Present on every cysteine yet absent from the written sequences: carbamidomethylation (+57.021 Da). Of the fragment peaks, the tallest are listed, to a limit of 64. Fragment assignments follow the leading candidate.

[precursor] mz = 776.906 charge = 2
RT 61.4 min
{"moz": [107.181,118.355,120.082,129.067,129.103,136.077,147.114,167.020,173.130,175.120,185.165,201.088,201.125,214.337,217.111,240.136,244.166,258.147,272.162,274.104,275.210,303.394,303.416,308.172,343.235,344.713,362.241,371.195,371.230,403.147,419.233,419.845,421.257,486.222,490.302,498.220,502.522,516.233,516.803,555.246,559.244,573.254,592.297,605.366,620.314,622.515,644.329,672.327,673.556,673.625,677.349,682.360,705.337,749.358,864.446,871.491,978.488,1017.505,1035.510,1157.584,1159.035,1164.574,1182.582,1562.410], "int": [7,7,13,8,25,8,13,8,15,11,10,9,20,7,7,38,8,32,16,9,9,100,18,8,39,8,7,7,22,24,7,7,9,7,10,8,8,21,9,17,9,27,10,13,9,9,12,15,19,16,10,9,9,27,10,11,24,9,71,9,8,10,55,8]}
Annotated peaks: y(1) at 147.114, y(2) at 275.210, y(3) at 362.241, y(5) at 605.366, y(8) at 864.446, y(10) at 978.488, y(11) at 1035.510, y(12) at 1182.582, b(2) at 201.125, b(3) at 258.147, b(4) at 371.230, y(1)-H2O at 129.103, y(11)-H2O at 1017.505, y(12)-H2O at 1164.574, b(3)-H2O at 240.136, a(2) at 173.130, a(4) at 343.235, TGL internal at 272.162, TGLF internal at 419.233, immonium F at 120.082
Top hit: VTGLFGGGSGDDKSKK, confident, 99%
Formula: C66H109N19O24
Monoisotopic mass: 1551.7893 Da
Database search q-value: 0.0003
Source protein: MICOS complex subunit Mic60 (Mitofilin, P91928)
Taxon: Drosophila melanogaster
Observed mass: 1551.797 Da
Order not fixed by the main ion series: V1-T2, S9-D11, D12-K13

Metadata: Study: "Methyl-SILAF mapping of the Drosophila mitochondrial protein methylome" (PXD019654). The biological source of the sample is Drosophila melanogaster. Enzyme: trypsin. The fragments were produced by HCD.